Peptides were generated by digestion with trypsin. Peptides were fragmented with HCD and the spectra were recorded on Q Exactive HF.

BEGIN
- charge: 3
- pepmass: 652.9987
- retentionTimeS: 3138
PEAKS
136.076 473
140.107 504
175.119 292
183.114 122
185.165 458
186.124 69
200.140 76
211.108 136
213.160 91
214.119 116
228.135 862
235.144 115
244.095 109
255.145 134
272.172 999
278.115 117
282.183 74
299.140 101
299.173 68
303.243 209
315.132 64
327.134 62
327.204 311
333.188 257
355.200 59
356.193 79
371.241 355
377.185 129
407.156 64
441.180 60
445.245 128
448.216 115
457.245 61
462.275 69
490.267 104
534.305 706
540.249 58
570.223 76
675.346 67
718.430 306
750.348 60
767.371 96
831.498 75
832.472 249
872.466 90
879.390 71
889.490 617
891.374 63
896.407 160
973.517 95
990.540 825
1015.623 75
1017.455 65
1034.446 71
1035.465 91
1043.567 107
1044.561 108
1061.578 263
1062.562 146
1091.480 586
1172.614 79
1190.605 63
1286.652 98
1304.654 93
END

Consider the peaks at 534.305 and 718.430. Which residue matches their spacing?
Spacing 184.125 -> lysine (K) with propionylation, residue mass 184.121.

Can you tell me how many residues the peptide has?
Number of residues: 16.

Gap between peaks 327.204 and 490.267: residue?
The observed gap, 163.063, agrees with the residue mass of tyrosine (Y), 163.063.

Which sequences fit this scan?
INVYYNEATGNK(prop)YVPR
Reliability: 90%

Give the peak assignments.
136.076	immonium Y
175.119	y1+
186.124	y3++
200.140	a2+
211.108	b2-NH3+
214.119	internal NV
228.135	b2+
244.095	internal NE
255.145	y2-NH3+
272.172	y2+
278.115	internal YN
299.140	internal YY-CO
299.173	internal NK(prop)
315.132	internal NEA
327.134	internal YY
327.204	b3+
356.193	internal GNK(prop)
371.241	y3+
377.185	internal NVY
407.156	internal YNE
441.180	internal YYN
445.245	y7++
457.245	internal TGNK(prop)
462.275	a4+
490.267	b4+
534.305	y4+
540.249	internal NVYY
570.223	internal YYNE
718.430	y5+
750.348	b6-NH3+
767.371	b6+
832.472	y6+
872.466	y7-NH3+
879.390	b7-NH3+
889.490	y7+
973.517	y8-NH3+
990.540	y8+
1043.567	y9-H2O+
1061.578	y9+
1172.614	y10-H2O+
1286.652	y11-H2O+
1304.654	y11+

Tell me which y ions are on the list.
y1, y2, y3, y4, y5, y6, y7, y8, y9 and y11.

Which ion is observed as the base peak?
m/z 272.172 = y2+; the last 2 residues (PR), charge 1+.